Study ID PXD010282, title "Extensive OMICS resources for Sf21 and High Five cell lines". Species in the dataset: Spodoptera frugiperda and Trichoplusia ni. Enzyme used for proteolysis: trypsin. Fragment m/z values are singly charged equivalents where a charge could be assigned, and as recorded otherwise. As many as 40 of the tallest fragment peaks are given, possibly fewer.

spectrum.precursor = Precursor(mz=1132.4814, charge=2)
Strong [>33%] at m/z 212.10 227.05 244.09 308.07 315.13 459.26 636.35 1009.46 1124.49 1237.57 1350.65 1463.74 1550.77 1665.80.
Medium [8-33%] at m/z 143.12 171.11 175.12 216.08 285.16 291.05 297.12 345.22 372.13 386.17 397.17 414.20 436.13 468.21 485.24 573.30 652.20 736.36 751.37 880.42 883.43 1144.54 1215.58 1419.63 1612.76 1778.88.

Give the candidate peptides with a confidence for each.
C(cam)M(ox)QTDPNWANFFYNPNTK
Estimated confidence: almost certain

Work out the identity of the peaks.
b2 (308.07); b3-CH4SO (372.13); b3 (436.13); y4 (459.26); y5 (573.30); b5 (652.20); y6 (736.36); y7 (883.43); y9 (1144.54); y10 (1215.58); y13 (1612.76)

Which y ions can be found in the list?
y4, y5, y6, y7, y9, y10 and y13.